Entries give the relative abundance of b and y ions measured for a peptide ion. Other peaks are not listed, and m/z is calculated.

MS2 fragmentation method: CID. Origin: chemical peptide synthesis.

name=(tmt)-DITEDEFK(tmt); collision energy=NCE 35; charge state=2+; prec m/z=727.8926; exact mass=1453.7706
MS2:
(345.1971 | 420) b1
(376.2757 | 190) y1
(384.2105 | 10) y4++
(458.2812 | 210) b2
(499.2556 | 30) y6++
(523.3442 | 380) y2
(555.7977 | 30) y7++
(559.3289 | 130) b3
(652.3867 | 899) y3
(688.3715 | 280) b4
(767.4137 | 270) y4
(803.3984 | 999) b5
(896.4563 | 170) y5
(932.4410 | 300) b6
(997.5040 | 390) y6
(1079.5094 | 140) b7
(1110.5880 | 210) y7

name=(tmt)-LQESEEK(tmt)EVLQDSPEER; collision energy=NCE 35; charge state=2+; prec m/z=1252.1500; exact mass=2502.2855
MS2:
(471.3128 | 20) b2
(530.2569 | 40) y4
(600.3555 | 60) b3
(601.2884 | 10) y10++
(617.2889 | 639) y5
(687.3875 | 10) b4
(716.3902 | 10) b8++
(732.3159 | 40) y6
(765.9244 | 10) b9++
(779.9174 | 20) y11++
(816.4301 | 70) b5
(822.4664 | 10) b10++
(844.4387 | 20) y12++
(860.3745 | 40) y7
(886.4957 | 10) b11++
(944.0092 | 100) b12++
(945.4727 | 80) b6
(952.4760 | 80) y14++
(973.4585 | 80) y8
(987.5252 | 20) b13++
(1036.0516 | 10) b14++
(1072.5270 | 110) y9
(1081.0265 | 40) y16++
(1100.5729 | 20) b15++
(1165.0942 | 90) b16++
(1201.5696 | 70) y10
(1302.7306 | 60) b7
(1431.7732 | 150) b8
(1530.8416 | 130) b9
(1558.8274 | 110) y11
(1643.9257 | 100) b10
(1687.8700 | 80) y12
(1771.9843 | 80) b11
(1816.9126 | 10) y13
(1887.0111 | 999) b12
(1903.9446 | 50) y14
(1974.0432 | 60) b13

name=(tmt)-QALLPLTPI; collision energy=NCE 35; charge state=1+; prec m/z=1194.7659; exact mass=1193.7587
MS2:
(358.2288 | 40) b1
(429.2659 | 130) b2
(540.3392 | 10) y5
(542.3500 | 340) b3
(653.4232 | 10) y6
(655.4340 | 869) b4
(752.4868 | 30) b5
(837.5444 | 100) y8
(865.5709 | 599) b6
(966.6185 | 999) b7
(1063.6713 | 749) b8

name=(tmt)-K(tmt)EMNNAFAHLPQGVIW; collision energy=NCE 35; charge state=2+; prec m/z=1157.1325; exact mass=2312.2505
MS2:
(587.4281 | 40) b1
(682.8735 | 140) b8++
(699.3824 | 410) y6
(716.4707 | 50) b2
(751.4030 | 490) b9++
(799.4008 | 40) y14++
(807.9449 | 529) b10++
(812.4665 | 80) y7
(847.5112 | 30) b3
(856.4714 | 30) b11++
(920.5006 | 150) b12++
(949.0114 | 120) b13++
(949.5254 | 150) y8
(961.5541 | 50) b4
(998.5456 | 679) b14++
(1020.5625 | 60) y9
(1055.0876 | 999) b15++
(1075.5970 | 70) b5
(1146.6342 | 30) b6
(1167.6310 | 10) y10
(1238.6681 | 10) y11
(1293.7025 | 180) b7
(1352.7109 | 20) y12
(1364.7396 | 280) b8
(1466.7539 | 10) y13
(1501.7986 | 480) b9
(1597.7944 | 60) y14
(1614.8827 | 939) b10
(1726.8370 | 10) y15

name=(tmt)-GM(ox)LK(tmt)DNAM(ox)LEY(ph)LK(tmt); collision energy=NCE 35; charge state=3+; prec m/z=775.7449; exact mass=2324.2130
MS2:
(376.2757 | 70) y1
(487.7617 | 10) y5++
(489.3598 | 50) y2
(510.3016 | 160) b5++
(561.2794 | 10) y6++
(567.3231 | 40) b6++
(602.8417 | 50) b7++
(676.3594 | 50) b8++
(732.3895 | 50) y3
(732.9014 | 999) b9++
(797.4227 | 30) b10++
(861.4321 | 10) y4
(889.9619 | 10) y10++
(918.9375 | 20) b11++
(946.5038 | 10) y11++
(974.5161 | 60) y5
(975.4796 | 50) b12++
(1019.5959 | 20) b5
(1121.5515 | 20) y6
(1306.6316 | 50) y8

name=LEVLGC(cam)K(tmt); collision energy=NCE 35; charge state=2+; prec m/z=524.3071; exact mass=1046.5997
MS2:
(243.1339 | 270) b2
(342.2024 | 380) b3
(353.7096 | 60) y4++
(376.2757 | 220) y1
(403.2438 | 490) y5++
(455.2864 | 210) b4
(467.7651 | 30) y6++
(512.3079 | 100) b5
(536.3064 | 280) y2
(593.3278 | 999) y3
(672.3385 | 100) b6
(706.4119 | 470) y4
(805.4803 | 130) y5

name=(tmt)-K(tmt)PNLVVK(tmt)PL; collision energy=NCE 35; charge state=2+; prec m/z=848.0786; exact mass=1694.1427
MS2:
(456.3076 | 10) b4++
(505.8418 | 10) b5++
(555.3760 | 10) b6++
(586.4125 | 70) y3
(587.4281 | 310) b1
(685.4810 | 50) y4
(734.0049 | 999) b7++
(782.5313 | 20) b8++
(784.5494 | 50) y5
(798.5238 | 20) b3
(897.6335 | 10) y6
(911.6078 | 30) b4
(1010.6763 | 80) b5
(1011.6764 | 30) y7
(1108.7291 | 300) y8
(1109.7446 | 240) b6
(1467.0026 | 20) b7

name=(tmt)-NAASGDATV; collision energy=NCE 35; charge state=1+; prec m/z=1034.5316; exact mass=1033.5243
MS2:
(344.2131 | 50) b1
(415.2502 | 100) b2
(486.2874 | 110) b3
(573.3194 | 90) b4
(630.3409 | 40) b5
(745.3678 | 999) b6
(816.4049 | 290) b7
(917.4526 | 370) b8

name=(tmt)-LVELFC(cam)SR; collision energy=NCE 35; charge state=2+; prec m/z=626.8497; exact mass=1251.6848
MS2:
(262.1510 | 70) y2
(343.2543 | 609) b1
(406.1920 | 20) y6++
(422.1816 | 90) y3
(442.3227 | 400) b2
(569.2501 | 200) y4
(571.3653 | 999) b3
(682.3341 | 819) y5
(684.4493 | 729) b4
(811.3767 | 559) y6
(831.5178 | 639) b5
(910.4451 | 979) y7
(991.5484 | 260) b6
(1078.5804 | 200) b7

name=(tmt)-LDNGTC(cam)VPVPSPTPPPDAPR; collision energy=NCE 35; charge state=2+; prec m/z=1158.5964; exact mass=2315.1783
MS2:
(343.2088 | 220) y3
(458.2812 | 220) b2
(555.2885 | 40) y5
(572.3242 | 40) b3
(629.3456 | 50) b4
(652.3413 | 60) y6
(730.3933 | 80) b5
(749.3940 | 569) y7
(844.4272 | 20) y16++
(850.4418 | 10) y8
(872.9380 | 60) y17++
(890.4240 | 400) b6
(947.4945 | 190) y9
(989.4924 | 819) b7
(1034.5265 | 50) y10
(1086.5452 | 130) b8
(1131.5793 | 939) y11
(1185.6135 | 629) b9
(1230.6477 | 60) y12
(1282.6663 | 20) b10
(1327.7004 | 999) y13
(1369.6984 | 110) b11
(1426.7689 | 90) y14
(1567.7987 | 240) b13
(1586.7996 | 60) y15
(1687.8472 | 20) y16
(1744.8687 | 50) y17
(1858.9570 | 150) b16
(1973.9386 | 320) y19

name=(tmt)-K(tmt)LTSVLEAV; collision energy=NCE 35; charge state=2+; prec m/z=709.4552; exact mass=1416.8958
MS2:
(431.2500 | 41) y4
(444.7996 | 155) b4++
(494.3338 | 443) b5++
(550.8758 | 340) b6++
(587.4281 | 31) b1
(615.3971 | 999) b7++
(650.9156 | 690) b8++
(801.5599 | 21) b3
(888.5919 | 21) b4
(987.6603 | 72) b5
(1100.7444 | 62) b6
(1229.7870 | 21) b7

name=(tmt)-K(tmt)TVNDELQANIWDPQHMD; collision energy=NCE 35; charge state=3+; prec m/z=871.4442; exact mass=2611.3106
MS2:
(394.2757 | 10) b3++
(402.1442 | 80) y3
(451.2972 | 10) b4++
(508.8107 | 150) b5++
(573.3320 | 70) b6++
(587.4281 | 20) b1
(627.2555 | 270) y5
(629.8740 | 80) b7++
(693.9033 | 230) b8++
(729.4219 | 180) b9++
(742.2825 | 60) y6
(786.4433 | 390) b10++
(787.5442 | 70) b3
(842.9854 | 420) b11++
(856.3727 | 10) y14++
(913.3941 | 30) y15++
(928.3618 | 80) y7
(936.0250 | 60) b12++
(993.5385 | 999) b13++
(1016.6141 | 40) b5
(1041.4458 | 40) y8
(1106.0941 | 120) b15++
(1145.6566 | 20) b6
(1155.4888 | 40) y9
(1174.6235 | 10) b16++
(1226.5259 | 40) y10
(1258.7407 | 40) b7
(1386.7993 | 20) b8
(1596.7111 | 20) y13

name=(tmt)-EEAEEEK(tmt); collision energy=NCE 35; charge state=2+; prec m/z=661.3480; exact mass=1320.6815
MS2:
(359.2128 | 489) b1
(376.2757 | 999) y1
(417.7239 | 85) y5++
(482.2452 | 21) y6++
(488.2554 | 765) b2
(505.3183 | 617) y2
(559.2925 | 383) b3
(634.3609 | 872) y3
(688.3351 | 574) b4
(763.4035 | 298) y4
(817.3777 | 680) b5
(834.4406 | 872) y5
(946.4203 | 638) b6
(963.4832 | 404) y6

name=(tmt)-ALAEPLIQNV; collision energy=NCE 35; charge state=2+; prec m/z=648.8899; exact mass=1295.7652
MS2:
(232.1292 | 80) y2
(360.1878 | 260) y3
(414.2914 | 20) b2
(473.2718 | 100) y4
(485.3285 | 70) b3
(614.3711 | 699) b4
(683.4086 | 410) y6
(812.4512 | 40) y7
(824.5079 | 430) b6
(883.4883 | 20) y8
(937.5920 | 999) b7
(1065.6505 | 430) b8